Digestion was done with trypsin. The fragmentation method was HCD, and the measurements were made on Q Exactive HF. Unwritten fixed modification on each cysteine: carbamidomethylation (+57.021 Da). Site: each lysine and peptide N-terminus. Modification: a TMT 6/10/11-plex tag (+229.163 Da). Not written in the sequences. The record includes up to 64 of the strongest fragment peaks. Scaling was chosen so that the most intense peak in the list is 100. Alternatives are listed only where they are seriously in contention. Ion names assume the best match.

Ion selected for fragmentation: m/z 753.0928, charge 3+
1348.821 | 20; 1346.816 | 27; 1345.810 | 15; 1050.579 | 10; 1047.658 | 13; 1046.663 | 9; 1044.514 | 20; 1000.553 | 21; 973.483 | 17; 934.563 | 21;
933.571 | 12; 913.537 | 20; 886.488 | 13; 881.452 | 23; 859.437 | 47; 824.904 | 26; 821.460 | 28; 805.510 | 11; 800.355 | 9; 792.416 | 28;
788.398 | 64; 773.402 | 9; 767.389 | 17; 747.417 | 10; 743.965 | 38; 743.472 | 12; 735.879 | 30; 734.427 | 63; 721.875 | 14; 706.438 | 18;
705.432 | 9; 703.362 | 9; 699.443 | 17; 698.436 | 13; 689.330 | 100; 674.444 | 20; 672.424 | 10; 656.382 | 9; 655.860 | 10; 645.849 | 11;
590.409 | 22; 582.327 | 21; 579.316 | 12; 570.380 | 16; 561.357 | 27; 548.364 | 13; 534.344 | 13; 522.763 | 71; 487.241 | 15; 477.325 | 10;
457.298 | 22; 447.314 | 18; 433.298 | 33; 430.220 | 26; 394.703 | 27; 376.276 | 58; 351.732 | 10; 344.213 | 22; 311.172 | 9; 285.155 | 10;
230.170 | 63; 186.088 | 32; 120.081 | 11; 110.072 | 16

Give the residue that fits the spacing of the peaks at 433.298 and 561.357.
The gap comes to 128.059. The residue that fits is glutamine (Q), residue mass 128.059.

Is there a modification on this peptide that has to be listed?
No, there is none to report.

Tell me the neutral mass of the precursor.
Take the m/z, subtract 1.00728, multiply what remains by 3, and you get 2256.257 Da.

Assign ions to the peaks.
- immonium F, 120.08
- cleaved tag, 230.17
- b2++, 351.73
- y1+, 376.28
- y2+, 433.30
- y3+, 561.36
- b6++, 582.33
- b7++, 655.86
- y4+, 674.44
- b8++, 735.88
- p-NH3+++, 747.42
- b9++, 792.42

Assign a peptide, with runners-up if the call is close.
KDGQFEFCLLQGK (prob. 0.99)

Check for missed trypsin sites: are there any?
1, after K1.

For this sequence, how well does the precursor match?
The deviation from the calculated m/z of 753.0921 is +0.9 ppm.